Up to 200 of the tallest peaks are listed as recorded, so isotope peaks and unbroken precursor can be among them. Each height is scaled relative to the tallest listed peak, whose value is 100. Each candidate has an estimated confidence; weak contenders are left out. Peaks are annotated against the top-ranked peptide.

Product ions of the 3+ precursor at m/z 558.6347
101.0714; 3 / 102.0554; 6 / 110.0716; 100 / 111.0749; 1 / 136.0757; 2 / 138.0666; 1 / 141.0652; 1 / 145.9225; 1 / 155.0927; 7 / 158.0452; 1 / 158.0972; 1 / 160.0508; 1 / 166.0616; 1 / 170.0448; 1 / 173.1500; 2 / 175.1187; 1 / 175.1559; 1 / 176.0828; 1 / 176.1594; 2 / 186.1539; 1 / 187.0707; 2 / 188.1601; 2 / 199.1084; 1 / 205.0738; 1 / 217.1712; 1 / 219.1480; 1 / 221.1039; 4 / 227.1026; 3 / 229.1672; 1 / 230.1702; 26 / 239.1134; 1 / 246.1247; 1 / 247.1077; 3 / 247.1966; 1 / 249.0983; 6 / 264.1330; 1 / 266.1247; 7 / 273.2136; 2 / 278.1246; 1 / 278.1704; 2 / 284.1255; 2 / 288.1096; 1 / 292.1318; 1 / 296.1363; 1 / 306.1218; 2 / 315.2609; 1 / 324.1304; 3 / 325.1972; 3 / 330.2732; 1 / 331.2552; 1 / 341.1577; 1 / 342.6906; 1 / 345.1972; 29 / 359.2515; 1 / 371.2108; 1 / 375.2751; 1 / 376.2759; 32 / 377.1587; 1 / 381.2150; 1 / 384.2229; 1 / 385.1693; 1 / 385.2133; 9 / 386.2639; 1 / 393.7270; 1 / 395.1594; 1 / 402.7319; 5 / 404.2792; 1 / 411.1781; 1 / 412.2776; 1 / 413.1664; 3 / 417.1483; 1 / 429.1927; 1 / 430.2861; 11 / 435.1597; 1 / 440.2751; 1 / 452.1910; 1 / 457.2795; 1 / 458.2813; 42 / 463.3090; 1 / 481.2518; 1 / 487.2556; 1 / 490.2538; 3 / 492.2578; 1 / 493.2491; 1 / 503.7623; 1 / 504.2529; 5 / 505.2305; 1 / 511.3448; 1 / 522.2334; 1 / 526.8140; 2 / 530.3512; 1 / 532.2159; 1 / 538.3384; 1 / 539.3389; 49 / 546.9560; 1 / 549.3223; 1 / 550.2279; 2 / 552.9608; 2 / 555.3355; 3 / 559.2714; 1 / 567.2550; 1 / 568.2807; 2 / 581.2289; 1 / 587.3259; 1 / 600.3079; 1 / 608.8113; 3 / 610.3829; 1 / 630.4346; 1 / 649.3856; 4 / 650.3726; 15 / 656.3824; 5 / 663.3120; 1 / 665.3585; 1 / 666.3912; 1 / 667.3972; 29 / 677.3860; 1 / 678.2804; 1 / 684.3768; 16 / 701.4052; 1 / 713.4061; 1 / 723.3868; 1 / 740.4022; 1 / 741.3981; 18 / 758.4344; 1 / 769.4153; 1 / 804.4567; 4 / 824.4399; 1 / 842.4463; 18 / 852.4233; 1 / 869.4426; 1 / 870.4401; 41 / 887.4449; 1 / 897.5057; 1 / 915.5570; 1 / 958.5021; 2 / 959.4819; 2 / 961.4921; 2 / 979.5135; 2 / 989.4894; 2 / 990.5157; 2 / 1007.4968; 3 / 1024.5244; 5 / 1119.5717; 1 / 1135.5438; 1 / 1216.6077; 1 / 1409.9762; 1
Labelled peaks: 376.2759 [y1] | 539.3389 [y2] | 667.3972 [y3] | 804.4567 [y4] | 402.7319 [y4²⁺] | 990.5157 [y6] | 1119.5717 [y7] | 1216.6077 [y8] | 608.8113 [y8²⁺] | 665.3585 [y9²⁺] | 345.1972 [b1] | 458.2813 [b2] | 555.3355 [b3] | 684.3768 [b4] | 741.3981 [b5] | 870.4401 [b6] | 1007.4968 [b7] | 504.2529 [b7²⁺] | 568.2807 [b8²⁺] | 359.2515 [y1-NH3] | 649.3856 [y3-H2O] | 650.3726 [y3-NH3] | 487.2556 [y6-NH3²⁺] | 440.2751 [b2-H2O] | 723.3868 [b5-H2O] | 852.4233 [b6-H2O] | 989.4894 [b7-H2O] | 430.2861 [a2] | 656.3824 [a4] | 713.4061 [a5] | 842.4463 [a6] | 552.9608 [precursor-NH3³⁺] | 187.0707 [internal EG] | 199.1084 [internal PE-CO] | 227.1026 [internal PE] | 264.1330 [internal QY-CO] | 266.1247 [internal HQ] | 284.1255 [internal PEG] | 292.1318 [internal QY] | 306.1218 [internal GEH-H2O] | 324.1304 [internal GEH] | 413.1664 [internal PEGE] | 452.1910 [internal GEHQ] | 550.2279 [internal PEGEH] | 678.2804 [internal PEGEHQ] | 101.0714 [Imm-Q] | 102.0554 [Imm-E] | 110.0716 [Imm-H] | 136.0757 [Imm-Y] | 230.1702 [intact tag] | 111.0749 [Imm-H+i]
Interpretation: (+229.16)-DLPEGEHQYK(+229.16)
Reliability: very strong
Alternative assignments: none
Theoretical neutral mass: 1672.8826 Da | Precursor error: -0.2 ppm | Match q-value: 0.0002 | Observed mass: 1672.882 Da

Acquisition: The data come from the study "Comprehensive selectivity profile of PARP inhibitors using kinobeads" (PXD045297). The sample derives from Homo sapiens. The sample: material: lysate mix of HEK293, K-562, HepG2 cells and placenta; method: kinobeads pull-down, TMT labelled. The peptides result from digestion with trypsin.